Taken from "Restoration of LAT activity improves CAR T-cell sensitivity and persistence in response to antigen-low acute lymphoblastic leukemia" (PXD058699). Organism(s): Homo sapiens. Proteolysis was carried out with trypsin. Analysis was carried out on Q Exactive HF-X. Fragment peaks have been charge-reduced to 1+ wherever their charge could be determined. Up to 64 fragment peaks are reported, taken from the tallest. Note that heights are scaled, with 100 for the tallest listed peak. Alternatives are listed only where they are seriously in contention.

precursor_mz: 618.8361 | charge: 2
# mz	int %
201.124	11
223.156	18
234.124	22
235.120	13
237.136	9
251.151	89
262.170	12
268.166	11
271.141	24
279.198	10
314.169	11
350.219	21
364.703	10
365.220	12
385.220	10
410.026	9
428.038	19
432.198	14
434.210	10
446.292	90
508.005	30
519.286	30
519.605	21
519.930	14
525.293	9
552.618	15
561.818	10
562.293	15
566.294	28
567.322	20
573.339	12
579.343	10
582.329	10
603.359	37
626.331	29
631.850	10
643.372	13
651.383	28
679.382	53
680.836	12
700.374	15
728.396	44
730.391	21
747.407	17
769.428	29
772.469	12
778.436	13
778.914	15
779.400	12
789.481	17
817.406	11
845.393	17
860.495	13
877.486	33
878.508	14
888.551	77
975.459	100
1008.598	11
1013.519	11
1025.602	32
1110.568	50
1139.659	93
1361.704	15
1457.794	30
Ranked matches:
* LHVS[Phospho]TINLQK[Label:2H(4)] (prob. 80%)
* LHVST[Phospho]INLQK[Label:2H(4)] (prob. 15%)
The fragments leave the site open.
Protein's organism: Homo sapiens
Neutral mass: 1235.658 Da
Identified fragments (first sequence):
mz,ion
223.156,a2
251.151,b2
262.170,y2-NH3
279.198,y2
350.219,b3
562.293,y9++
789.481,y7-H3PO4
845.393,b7
860.495,b8-H3PO4
888.551,y8-H3PO4
1025.602,y9-H3PO4